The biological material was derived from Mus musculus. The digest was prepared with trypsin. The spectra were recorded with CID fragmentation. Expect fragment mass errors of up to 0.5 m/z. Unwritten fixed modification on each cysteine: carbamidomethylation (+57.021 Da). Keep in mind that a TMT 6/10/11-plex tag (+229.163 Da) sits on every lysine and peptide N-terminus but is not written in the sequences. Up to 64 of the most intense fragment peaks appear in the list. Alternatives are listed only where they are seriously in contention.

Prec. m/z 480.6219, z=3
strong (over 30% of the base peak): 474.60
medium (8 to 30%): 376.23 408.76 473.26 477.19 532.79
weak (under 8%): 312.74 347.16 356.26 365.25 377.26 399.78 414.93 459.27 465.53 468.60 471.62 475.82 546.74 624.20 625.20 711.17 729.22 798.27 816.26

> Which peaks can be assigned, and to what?
ion	m/z
y(1)+ +K	376.23
y(2)+ +T	477.19
y(3)+ +F	624.20
y(3)++	312.74
b(5)+	729.22
b(5)++	365.25
b(6)+ +S	816.26
b(6)++	408.76
b(8)++ +FT	532.79
y(4)-H2O++	347.16
b(6)-H2O+	798.27
b(6)-H2O++	399.78
b(7)-H2O++	473.26
precursor-H2O+++	474.60
y(1)+ isotope	377.26
y(3)+ isotope	625.20

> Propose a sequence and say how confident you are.
* DGLTISFTK [near certain, 99%]

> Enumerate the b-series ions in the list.
b5, b6 and b8.

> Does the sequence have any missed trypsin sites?
No missed cleavages.

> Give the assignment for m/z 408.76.
m/z 408.76 is b(6)++: the first 6 residues (DGLTIS), charge 2+.

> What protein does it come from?
Ubiquitin carboxyl-terminal hydrolase 9X (Usp9x, P70398), residues 122 to 130.